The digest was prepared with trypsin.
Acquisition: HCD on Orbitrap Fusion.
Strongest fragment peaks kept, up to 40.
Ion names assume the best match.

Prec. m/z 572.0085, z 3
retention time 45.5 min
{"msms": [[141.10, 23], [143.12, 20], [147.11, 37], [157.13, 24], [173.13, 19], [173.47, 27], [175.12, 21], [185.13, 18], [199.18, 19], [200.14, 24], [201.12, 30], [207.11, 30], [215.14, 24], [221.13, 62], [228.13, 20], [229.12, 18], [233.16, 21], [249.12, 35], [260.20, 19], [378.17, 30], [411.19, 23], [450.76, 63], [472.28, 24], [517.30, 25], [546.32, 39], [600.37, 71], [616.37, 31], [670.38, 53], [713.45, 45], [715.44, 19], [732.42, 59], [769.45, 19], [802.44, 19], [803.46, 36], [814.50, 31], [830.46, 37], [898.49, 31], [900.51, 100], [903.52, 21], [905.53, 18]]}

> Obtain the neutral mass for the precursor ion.
1713.004 Da. Working: subtract the proton mass 1.00728 from the m/z, then multiply by 3.

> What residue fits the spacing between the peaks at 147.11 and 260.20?
The step is 113.09; leucine or isoleucine (L/I) has residue mass 113.08 and matches it.

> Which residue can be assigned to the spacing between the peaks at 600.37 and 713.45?
With a residue mass of 113.08, leucine or isoleucine (L/I) matches the gap of 113.08.

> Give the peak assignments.
147.11 [y1], 260.20 [y2], 546.32 [y5], 732.42 [y7], 803.46 [y8], 900.51 [y9], 450.76 [y9^2+], 600.37 [b6], 713.45 [b7], 814.50 [b8]

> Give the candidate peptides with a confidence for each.
KITASVITPASVAQSIK
Estimated confidence: 0.99

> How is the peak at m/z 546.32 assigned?
That's y5 at m/z 546.32, in other words the last 5 residues (AQSIK), charge 1+.

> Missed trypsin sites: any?
1 altogether: after K1.